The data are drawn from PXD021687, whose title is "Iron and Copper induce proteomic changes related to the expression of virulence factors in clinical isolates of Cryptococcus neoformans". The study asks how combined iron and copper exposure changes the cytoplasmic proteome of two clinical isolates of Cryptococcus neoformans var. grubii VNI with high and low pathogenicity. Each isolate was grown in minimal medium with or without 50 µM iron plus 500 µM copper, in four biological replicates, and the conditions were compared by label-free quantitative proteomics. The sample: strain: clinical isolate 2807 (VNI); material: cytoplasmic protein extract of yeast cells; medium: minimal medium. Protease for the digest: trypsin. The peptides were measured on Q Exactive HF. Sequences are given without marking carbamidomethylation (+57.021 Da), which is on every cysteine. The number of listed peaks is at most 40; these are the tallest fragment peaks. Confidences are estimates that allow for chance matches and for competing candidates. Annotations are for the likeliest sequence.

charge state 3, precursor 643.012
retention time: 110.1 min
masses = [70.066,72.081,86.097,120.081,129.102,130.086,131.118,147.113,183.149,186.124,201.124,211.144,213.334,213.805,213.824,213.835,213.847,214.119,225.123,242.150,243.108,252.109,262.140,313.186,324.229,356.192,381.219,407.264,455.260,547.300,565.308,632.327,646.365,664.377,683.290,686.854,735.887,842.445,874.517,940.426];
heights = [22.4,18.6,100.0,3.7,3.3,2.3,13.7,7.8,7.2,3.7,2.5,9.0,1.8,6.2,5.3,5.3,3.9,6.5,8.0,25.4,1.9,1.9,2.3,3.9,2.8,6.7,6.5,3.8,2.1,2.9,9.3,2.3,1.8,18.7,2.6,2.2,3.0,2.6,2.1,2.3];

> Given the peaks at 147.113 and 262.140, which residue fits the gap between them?
A difference of 115.027 is observed; it matches aspartate (D), residue mass 115.027.

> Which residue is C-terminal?
Residue: lysine (K).

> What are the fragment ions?
ion	m/z
y1	147.11
y2	262.14
y5	683.29
y8	940.43
y11 2+	632.33
b2	252.11
b5	565.31
b6	664.38
b7 2+	381.22
b8	874.52
y1-H2O	129.10
y1-NH3	130.09
b5-H2O	547.30
b6-H2O	646.37
int PL-CO	183.15
int NV-CO	186.12
int VT	201.12
int PL	211.14
int NV	214.12
int PLL	324.23
immonium P	70.07
immonium V	72.08
immonium L/I	86.10

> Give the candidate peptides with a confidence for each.
HNVTIVPLLGSLEEYDK, 99%

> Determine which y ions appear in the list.
y1, y2, y5, y8 and y11.